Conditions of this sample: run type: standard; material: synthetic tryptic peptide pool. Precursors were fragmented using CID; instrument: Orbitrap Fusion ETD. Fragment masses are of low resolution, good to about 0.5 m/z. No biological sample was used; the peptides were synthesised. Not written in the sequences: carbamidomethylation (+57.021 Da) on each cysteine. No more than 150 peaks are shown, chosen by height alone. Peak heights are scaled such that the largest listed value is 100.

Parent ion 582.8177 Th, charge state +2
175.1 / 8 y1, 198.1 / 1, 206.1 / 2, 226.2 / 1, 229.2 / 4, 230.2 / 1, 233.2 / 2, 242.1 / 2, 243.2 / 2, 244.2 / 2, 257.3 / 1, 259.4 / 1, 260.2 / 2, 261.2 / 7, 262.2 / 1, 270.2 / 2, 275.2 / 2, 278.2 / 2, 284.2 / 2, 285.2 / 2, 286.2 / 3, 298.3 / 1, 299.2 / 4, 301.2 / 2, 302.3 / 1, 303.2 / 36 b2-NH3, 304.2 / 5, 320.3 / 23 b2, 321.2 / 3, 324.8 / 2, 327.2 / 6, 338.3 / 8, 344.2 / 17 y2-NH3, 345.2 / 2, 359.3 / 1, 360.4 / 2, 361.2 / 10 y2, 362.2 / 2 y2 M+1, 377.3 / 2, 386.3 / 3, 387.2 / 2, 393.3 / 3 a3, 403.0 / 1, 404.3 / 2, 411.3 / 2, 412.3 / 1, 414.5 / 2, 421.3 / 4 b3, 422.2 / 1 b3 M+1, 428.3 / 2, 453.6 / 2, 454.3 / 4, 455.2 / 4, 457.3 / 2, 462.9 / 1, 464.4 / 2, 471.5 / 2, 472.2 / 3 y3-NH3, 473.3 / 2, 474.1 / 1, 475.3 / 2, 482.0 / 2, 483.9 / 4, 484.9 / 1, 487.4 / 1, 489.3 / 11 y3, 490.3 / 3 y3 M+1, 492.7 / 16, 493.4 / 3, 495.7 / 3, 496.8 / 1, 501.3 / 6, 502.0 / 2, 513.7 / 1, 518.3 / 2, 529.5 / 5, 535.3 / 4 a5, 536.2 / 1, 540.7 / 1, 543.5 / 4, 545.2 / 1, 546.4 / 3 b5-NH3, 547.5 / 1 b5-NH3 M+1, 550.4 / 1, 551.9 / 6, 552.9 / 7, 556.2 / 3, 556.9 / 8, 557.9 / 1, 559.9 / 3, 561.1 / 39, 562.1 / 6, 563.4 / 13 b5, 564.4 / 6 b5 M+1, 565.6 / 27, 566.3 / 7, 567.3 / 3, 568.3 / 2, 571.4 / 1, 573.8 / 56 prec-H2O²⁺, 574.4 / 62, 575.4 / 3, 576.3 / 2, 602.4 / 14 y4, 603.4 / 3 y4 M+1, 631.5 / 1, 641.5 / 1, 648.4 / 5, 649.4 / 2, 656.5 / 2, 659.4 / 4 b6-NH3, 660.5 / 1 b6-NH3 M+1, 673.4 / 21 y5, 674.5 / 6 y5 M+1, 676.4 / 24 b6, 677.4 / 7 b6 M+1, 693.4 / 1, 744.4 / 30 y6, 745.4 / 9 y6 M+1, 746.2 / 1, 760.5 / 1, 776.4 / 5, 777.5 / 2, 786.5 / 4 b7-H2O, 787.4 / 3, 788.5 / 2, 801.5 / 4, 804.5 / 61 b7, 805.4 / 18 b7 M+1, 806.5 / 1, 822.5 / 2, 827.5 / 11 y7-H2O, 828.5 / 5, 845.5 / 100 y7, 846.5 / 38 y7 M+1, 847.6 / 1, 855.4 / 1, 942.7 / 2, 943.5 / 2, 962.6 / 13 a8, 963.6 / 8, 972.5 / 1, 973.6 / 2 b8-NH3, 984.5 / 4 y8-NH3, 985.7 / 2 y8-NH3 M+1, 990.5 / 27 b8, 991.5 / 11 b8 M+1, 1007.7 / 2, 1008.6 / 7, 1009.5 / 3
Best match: YRTAALQWR
Conf.: high, 99%
Close rivals: nothing close
Modifications: none; Formula: C53H81N17O13; Calculated mass: 1163.6200 Da; Intensity explained: 59%; Bond coverage: 7 of 8; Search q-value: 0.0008; Order not fixed by the main ion series: Y1-R2